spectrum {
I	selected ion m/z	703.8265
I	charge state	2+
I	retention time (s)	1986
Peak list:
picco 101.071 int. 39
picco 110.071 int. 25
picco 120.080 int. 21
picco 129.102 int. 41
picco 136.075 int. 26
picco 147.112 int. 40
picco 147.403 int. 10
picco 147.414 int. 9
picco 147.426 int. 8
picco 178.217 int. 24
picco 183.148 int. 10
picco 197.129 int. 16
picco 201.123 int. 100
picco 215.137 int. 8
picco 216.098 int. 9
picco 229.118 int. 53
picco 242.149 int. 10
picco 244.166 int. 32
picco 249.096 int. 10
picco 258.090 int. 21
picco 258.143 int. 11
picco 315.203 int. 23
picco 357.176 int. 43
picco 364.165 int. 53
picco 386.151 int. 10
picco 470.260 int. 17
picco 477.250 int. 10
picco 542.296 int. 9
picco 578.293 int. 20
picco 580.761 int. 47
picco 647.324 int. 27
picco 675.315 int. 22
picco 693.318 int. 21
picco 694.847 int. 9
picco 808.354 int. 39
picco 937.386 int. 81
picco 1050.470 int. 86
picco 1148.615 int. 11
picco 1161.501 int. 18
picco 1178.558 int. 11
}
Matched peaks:
| m/z | ion |
|---|---|
| 147.112 | y(1) +K |
| 364.165 | y(3) +GC(cam) |
| 477.250 | y(4) +I |
| 578.293 | y(5) +T |
| 693.318 | y(6) +D |
| 808.354 | y(7) +D |
| 937.386 | y(8) +E |
| 1050.470 | y(9) +L |
| 1178.558 | y(10) +Q |
| 229.118 | b(2) +DL |
| 357.176 | b(3) +Q |
| 470.260 | b(4) +L |
| 129.102 | y(1)-H2O |
| 675.315 | y(6)-H2O |
| 1161.501 | y(10)-NH3 |
| 580.761 | y(10)-H2O²⁺ |
| 201.123 | a(2) |
| 197.129 | TI-H2O internal |
| 215.137 | TI internal |
| 242.149 | LQ internal |
| 101.071 | imm Q |
Likeliest peptide: DLQLEDDTIGC(cam)K
Confidence: 0.99
Mods: carbamidomethylation on C11
Elemental formula: C57H95N15O24S
Calculated mass: 1405.6395 Da
Mass error: -0.8 ppm
Explained intensity: 72%
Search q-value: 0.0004

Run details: Synthetic tryptic peptides representing human proteins were made in pools of about 1,000 peptides and measured by LC-MS/MS. Runs differ by peptide pool and by fragmentation method (HCD, CID, ETD, EThCD), to build a spectral library for deep-learning spectrum prediction. Experimental condition: run type: standard; material: synthetic tryptic peptide pool. Instrument used: Orbitrap Fusion ETD. Fragmentation used: HCD. No biological sample was used; the peptides were synthesised.